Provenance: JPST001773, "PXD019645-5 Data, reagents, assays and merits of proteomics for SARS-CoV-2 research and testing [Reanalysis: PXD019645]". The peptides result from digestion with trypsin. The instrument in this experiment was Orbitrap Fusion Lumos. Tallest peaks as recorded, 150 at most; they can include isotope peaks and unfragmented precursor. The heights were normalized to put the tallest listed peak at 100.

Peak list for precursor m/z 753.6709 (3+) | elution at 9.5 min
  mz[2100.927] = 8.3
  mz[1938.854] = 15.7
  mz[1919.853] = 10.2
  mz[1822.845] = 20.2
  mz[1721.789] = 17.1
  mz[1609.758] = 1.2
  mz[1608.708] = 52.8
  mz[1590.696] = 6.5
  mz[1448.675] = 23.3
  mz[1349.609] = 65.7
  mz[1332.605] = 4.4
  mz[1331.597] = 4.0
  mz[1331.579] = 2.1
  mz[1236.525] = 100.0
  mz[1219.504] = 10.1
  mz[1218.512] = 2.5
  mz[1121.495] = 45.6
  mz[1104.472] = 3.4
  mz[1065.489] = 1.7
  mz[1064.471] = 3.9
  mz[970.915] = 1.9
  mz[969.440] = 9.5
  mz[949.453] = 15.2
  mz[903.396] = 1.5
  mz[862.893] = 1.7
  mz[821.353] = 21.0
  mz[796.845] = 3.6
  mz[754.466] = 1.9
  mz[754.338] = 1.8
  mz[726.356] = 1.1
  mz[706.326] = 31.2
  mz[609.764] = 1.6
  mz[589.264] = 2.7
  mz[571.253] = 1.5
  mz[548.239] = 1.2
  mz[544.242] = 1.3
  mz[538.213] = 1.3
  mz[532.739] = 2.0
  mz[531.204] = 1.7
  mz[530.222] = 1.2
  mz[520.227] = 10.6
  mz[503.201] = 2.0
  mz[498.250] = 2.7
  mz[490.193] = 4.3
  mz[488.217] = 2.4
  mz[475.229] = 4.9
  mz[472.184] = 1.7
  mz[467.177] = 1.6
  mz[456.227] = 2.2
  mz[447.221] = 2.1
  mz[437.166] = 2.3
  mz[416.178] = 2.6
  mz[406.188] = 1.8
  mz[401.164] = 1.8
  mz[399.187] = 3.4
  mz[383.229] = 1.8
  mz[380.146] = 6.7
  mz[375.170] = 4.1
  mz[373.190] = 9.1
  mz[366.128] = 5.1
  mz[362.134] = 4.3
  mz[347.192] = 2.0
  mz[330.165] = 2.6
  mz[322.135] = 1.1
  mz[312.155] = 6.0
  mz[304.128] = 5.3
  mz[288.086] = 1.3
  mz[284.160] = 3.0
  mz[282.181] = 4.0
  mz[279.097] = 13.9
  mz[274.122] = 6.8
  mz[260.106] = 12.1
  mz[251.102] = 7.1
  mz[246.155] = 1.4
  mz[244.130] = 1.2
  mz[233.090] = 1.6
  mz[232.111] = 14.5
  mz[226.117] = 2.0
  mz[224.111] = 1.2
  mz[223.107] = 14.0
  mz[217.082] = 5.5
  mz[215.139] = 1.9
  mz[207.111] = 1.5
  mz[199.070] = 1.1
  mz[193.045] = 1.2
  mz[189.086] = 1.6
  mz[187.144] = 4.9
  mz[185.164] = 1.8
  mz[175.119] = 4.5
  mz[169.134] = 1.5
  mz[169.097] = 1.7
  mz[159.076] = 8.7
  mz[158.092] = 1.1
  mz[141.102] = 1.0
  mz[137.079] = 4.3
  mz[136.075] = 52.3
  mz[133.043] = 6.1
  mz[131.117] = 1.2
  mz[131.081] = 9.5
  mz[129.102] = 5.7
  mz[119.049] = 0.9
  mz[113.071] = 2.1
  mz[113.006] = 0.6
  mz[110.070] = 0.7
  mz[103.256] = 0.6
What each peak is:
y_11: 1236.525
y_12: 1349.609
y_14: 1608.708
imm Y: 136.075
y_10: 1121.495
y_6: 706.326
y_13: 1448.675
y_7: 821.353
y_16: 1822.845
y_15: 1721.789
y_8: 949.453
int. C[Carbamidomethyl]V-CO: 232.111
int. SY-CO: 223.107
int. YD: 279.097
int. C[Carbamidomethyl]V: 260.106
y_4: 520.227
y_17-H2O: 1919.853
y_11-NH3: 1219.504
a_2: 131.081
y_17++: 969.440
int. LC[Carbamidomethyl]V: 373.190
b_2: 159.076
y_18: 2100.927
int. SY: 251.102
int. LC[Carbamidomethyl]: 274.122
int. YDT: 380.146
y_14-H2O: 1590.696
imm C(cam): 133.043
int. DTL-H2O: 312.155
int. DT: 217.082
b_3-H2O: 304.128
int. SYD: 366.128
y_8++: 475.229
int. TL-CO: 187.144
y_1: 175.119
y_12-H2O isotope: 1332.605
int. DTLC[Carbamidomethyl]: 490.193
int. YDT-H2O: 362.134
imm Y isotope: 137.079
int. TLC[Carbamidomethyl]: 375.170
y_12-H2O: 1331.597
y_9: 1064.471
y_10-NH3: 1104.472
int. DGDK: 416.178
int. DTL: 330.165
y_11-H2O: 1218.512
int. C[Carbamidomethyl]VLD: 488.217
b_4: 437.166
y_4-NH3: 503.201
y_9++: 532.739
int. TL: 215.139
int. LDGD: 401.164
y_3: 406.188
y_11-H2O++: 609.764
int. DT-CO: 189.086
int. SY-H2O: 233.090
int. SYDT: 467.177
y_2: 246.155
b_5: 538.213
int. DK: 244.130
int. SY-CO isotope: 224.111
int. DT-H2O: 199.070
y_1-NH3: 158.092
b_3: 322.135
Putative peptide: ASYDTLC[Carbamidomethyl]VLDGDKDSVNC[Carbamidomethyl]AR
Confidence in the match: 99%
PTMs: carbamidomethylation on C7 and carbamidomethylation on C18
Calculated monoisotopic mass: 2257.9943 Da
Precursor error: -1.5 ppm
Share of listed intensity explained: 89%
Bonds covered: 17 of 19
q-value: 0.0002
Neutral mass: 2257.991 Da
Order not fixed by the main ion series: A1-S2, S15-V16